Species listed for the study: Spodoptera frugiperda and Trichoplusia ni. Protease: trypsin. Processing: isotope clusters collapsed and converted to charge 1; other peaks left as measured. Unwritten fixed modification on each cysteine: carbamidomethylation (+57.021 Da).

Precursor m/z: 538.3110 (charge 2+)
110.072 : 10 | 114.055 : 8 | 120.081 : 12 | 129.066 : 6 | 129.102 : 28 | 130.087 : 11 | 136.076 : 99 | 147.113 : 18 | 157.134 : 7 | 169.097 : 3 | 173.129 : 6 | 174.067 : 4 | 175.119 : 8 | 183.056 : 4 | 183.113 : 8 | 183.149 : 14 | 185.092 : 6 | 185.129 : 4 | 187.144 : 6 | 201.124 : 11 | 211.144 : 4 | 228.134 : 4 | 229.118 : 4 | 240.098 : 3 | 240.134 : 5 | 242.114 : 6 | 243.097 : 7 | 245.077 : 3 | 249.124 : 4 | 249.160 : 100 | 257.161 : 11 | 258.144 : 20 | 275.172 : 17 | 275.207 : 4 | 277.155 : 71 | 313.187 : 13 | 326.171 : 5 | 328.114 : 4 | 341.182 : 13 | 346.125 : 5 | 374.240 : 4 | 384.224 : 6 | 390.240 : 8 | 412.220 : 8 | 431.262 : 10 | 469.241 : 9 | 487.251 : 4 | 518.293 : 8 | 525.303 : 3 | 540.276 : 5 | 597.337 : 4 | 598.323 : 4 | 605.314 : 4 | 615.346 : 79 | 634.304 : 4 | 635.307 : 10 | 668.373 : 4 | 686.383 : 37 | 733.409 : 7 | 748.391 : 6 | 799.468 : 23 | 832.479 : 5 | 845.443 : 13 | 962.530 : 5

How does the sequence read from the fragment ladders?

In neutral form, the 2+ precursor at m/z 538.3110 has a mass of 1074.607 Da.

y series, read from the C-terminus, starting from water plus a proton (19.018):
y1 147.113: +128.095 = K
y2 275.172: +128.059 = Q
y3 374.240: +99.068 = V
y4 431.262: +57.022 = G
y5 518.293: +87.031 = S
y6 615.346: +97.053 = P
y7 686.383: +71.037 = A
y8 799.468: +113.085 = L/I
y9 962.530: +163.062 = Y
Spacing between the final y ion and MH+: 113.08 = L/I

From the N-terminus, the b series, with one proton (1.007) as its origin:
b2 277.155: +276.148 = possibly L/I + Y (order not shown)
b3 390.240: +113.085 = L/I

The matched peptide is IYIAPSGVQK, calculated mass 1074.607 Da. Note that the steps do not separate L from I.

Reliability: 99%
Ions assigned:
129.10 → y1-H2O
130.09 → y1-NH3
136.08 → immonium Y
147.11 → y1
157.13 → IA-CO internal
169.10 → AP internal
185.09 → PS internal
185.13 → IA internal
228.13 → VQ internal
242.11 → PSG internal
249.16 → a2
257.16 → y2-H2O
258.14 → y2-NH3
275.17 → y2
277.16 → b2
341.18 → PSGV internal
374.24 → y3
390.24 → b3
431.26 → y4
469.24 → PSGVQ internal
518.29 → y5
597.34 → y6-H2O
598.32 → y6-NH3
615.35 → y6
668.37 → y7-H2O
686.38 → y7
799.47 → y8
962.53 → y9